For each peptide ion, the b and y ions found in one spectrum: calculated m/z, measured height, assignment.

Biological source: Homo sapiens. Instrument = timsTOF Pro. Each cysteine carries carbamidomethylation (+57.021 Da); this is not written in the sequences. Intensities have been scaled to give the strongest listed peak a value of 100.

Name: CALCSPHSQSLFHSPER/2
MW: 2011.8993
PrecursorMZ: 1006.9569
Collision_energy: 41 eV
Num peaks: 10
401.214 100 y3
488.246 16 y4
505.190 16 b4
625.305 30 y5
772.374 35 y6
826.333 17 b7
1041.424 27 b9
1187.580 30 y10
1241.540 15 b11
1324.639 19 y11

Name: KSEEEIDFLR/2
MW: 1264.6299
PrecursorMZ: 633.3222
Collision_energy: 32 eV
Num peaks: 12
435.271 100 y3
550.298 12 y4
603.262 17 b5
663.382 11 y5
716.346 17 b6
792.425 26 y6
831.373 32 b7
921.468 27 y7
978.441 27 b8
1050.510 39 y8
1091.526 22 b9
1137.542 26 y9

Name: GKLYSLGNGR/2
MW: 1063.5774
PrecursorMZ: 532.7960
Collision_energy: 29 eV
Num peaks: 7
299.208 100 b3
403.205 34 y4
462.271 54 b4
516.289 38 y5
603.321 32 y6
766.384 41 y7
879.468 14 y8

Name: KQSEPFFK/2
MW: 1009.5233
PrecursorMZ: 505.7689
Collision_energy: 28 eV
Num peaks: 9
294.181 80 y2
441.250 51 y3
473.235 62 b4
538.302 39 y4
570.288 46 b5
717.357 10 b6
754.377 100 y6
864.425 67 b7
882.436 48 y7

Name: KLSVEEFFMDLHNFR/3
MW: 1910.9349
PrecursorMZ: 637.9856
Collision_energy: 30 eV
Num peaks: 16
287.148 92 y4++
428.287 13 b4
436.230 24 y3
556.278 53 b9++
573.289 53 y4
670.334 82 b11++
686.372 60 b6
686.373 54 y5
742.835 100 y11++
801.400 44 y6
833.440 29 b7
835.885 63 y13++
892.427 72 y14++
932.441 40 y7
980.509 30 b8
1079.509 13 y8

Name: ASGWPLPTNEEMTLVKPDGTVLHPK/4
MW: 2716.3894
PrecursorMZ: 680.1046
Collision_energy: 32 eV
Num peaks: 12
402.177 56 b4
612.314 67 b6
702.914 54 y13++
768.434 35 y14++
832.956 76 y15++
897.477 97 y16++
924.457 14 b9
954.498 71 y17++
963.526 71 y9
1053.549 100 y19++
1091.621 30 y10
1190.689 19 y11

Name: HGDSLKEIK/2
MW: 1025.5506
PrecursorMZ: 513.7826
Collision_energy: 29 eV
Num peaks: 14
195.088 74 b2
260.197 77 y2
310.115 94 b3
389.239 57 y3
397.147 67 b4
510.231 69 b5
517.334 33 y4
630.419 34 y5
638.326 42 b6
717.451 20 y6
767.368 100 b7
832.477 8 y7
880.452 32 b8
889.499 44 y8

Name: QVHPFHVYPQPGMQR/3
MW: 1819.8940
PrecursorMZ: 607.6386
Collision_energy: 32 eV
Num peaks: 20
305.161 33 b5++
365.193 24 b3
373.690 47 b6++
407.205 30 y7++
423.224 83 b7++
488.737 28 y8++
504.756 32 b8++
588.292 100 y5
609.314 38 b5
694.349 27 b12++
716.351 23 y6
728.861 25 y12++
746.373 28 b6
813.404 11 y7
845.442 28 b7
976.467 16 y8
1008.505 12 b8
1075.535 5 y9
1212.594 6 y10
1359.663 5 y11

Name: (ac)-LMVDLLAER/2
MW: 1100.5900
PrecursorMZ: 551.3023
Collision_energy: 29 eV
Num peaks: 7
304.162 69 y2
375.199 100 y3
386.211 49 b3
488.283 78 y4
601.367 52 y5
614.322 24 b5
727.406 53 b6

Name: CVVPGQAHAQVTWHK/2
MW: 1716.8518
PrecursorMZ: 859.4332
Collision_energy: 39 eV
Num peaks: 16
260.106 69 b2
359.175 15 b3
470.251 34 y3
670.367 84 y5
712.345 71 b7
798.426 34 y6
849.404 69 b8
869.463 18 y7
1006.522 100 y8
1048.499 36 b10
1147.568 46 b11
1248.615 31 b12
1262.639 52 y11
1359.692 57 y12
1434.695 71 b13
1458.760 16 y13

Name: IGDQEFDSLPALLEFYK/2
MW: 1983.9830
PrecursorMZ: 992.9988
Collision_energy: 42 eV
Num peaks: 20
414.198 20 b4
457.245 42 y3
543.241 51 b5
586.287 23 y4
690.309 12 b6
699.371 21 y5
805.336 14 b7
812.455 5 y6
883.492 9 y7
892.368 20 b8
980.545 100 y8
1005.452 24 b9
1093.629 15 y9
1102.505 5 b10
1180.661 25 y10
1295.688 19 y11
1399.710 5 b13
1442.757 12 y12
1571.799 25 y13
1675.821 5 b15

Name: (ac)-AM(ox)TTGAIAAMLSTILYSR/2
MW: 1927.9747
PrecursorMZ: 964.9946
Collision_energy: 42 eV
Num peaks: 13
262.151 93 y2
425.214 45 y3
538.298 75 y4
651.382 100 y5
752.430 75 y6
839.462 100 y7
952.546 16 y8
1083.587 73 y9
1154.624 78 y10
1225.661 16 y11
1338.745 95 y12
1466.804 16 y14
1567.851 53 y15